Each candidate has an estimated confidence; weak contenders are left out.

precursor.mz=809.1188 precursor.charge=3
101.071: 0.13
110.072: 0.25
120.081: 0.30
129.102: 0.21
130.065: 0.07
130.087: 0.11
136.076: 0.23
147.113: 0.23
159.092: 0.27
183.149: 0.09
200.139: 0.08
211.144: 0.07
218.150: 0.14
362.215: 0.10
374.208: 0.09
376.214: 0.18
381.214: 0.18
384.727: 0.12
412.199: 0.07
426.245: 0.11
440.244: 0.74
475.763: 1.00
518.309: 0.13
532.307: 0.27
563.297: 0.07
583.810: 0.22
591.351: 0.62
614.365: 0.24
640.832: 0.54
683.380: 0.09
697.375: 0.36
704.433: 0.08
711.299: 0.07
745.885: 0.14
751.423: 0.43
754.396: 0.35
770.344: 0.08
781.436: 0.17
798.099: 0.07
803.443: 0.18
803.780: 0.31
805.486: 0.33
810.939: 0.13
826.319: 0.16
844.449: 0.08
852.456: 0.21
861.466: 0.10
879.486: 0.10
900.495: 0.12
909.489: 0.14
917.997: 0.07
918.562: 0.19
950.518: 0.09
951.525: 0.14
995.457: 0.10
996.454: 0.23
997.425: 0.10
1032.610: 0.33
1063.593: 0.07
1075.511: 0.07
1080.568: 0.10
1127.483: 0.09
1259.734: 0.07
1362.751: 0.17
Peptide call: STRGLVHQAICNLNITLPIYAK, probability 0.99
Mods: none
Formula: C108H181N31O30S
Theoretical neutral mass: 2424.3311 Da
Precursor mass error: +1.4 ppm
Share of listed intensity explained: 76%
Backbone bonds with an ion: 15 of 21
Protein match: Ankyrin-2 (Ank2, Q8C8R3)
Annotation:
- immonium Q, 101.071
- immonium H, 110.072
- y1-H2O, 129.102
- y1-NH3, 130.087
- immonium Y, 136.076
- y1, 147.113
- internal LP-CO, 183.149
- y2-H2O, 200.139
- internal LP, 211.144
- y2, 218.150
- internal PIY, 374.208
- b7++, 376.214
- y3, 381.214
- b8++, 440.244
- b9++, 475.763
- b10++, 532.307
- b11++, 583.810
- y5, 591.351
- b6, 614.365
- b12++, 640.832
- b13++, 697.375
- y6, 704.433
- b14-NH3++, 745.885
- b7, 751.423
- b14++, 754.396
- precursor-NH3+++, 803.443
- precursor-NH3+++ isotope, 803.780
- y7, 805.486
- b15++, 810.939
- b16-H2O++, 852.456
- b16++, 861.466
- b8, 879.486
- b17-NH3++, 909.489
- b17++, 917.997
- y8, 918.562
- b9, 950.518
- y9, 1032.610
- b10, 1063.593
- y11, 1259.734
- y12, 1362.751

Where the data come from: Sample from Mus musculus. Experimental condition: strain: C57BL/10J; extract: SDS lysate, MED FASP LysC and trypsin digest. Protease for the digest: trypsin. Spectra from Q Exactive HF, fragmentation method HCD.